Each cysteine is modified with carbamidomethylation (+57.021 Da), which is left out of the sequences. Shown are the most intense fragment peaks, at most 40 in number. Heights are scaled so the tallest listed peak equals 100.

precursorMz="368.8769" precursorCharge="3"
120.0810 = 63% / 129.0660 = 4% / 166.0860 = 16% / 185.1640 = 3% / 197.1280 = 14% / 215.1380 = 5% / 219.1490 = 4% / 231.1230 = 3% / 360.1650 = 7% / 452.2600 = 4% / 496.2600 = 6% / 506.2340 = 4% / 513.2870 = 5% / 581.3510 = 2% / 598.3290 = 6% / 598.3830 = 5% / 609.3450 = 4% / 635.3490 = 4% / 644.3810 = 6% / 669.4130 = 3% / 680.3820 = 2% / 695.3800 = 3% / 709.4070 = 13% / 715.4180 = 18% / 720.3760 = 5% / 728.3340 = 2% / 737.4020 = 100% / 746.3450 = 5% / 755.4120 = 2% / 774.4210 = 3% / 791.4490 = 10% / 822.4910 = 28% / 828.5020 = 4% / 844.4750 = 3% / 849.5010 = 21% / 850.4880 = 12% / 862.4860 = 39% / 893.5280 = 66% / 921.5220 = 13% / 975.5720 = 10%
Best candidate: EIARERLAF
Reliability: near certain, 99%
Modifications: none; Theoretical neutral mass: 1103.6087 Da; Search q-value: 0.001
Peak identities:
* 120.0810 = imm(F)
* 166.0860 = y1+
* 215.1380 = a2+
* 452.2600 = b4-H2O+
* 513.2870 = int(ARER)
* 635.3490 = y5+
* 737.4020 = b6-H2O+
* 755.4120 = b6+
* 774.4210 = y6-NH3+
* 791.4490 = y6+
* 844.4750 = y7-H2O+
* 850.4880 = b7-H2O+
* 862.4860 = y7+
* 921.5220 = b8-H2O+
* 975.5720 = y8+

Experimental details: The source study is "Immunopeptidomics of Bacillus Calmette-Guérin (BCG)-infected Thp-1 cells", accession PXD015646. Note that the peptides were measured with no protease digestion. Mass spectrometer: Orbitrap Fusion Lumos.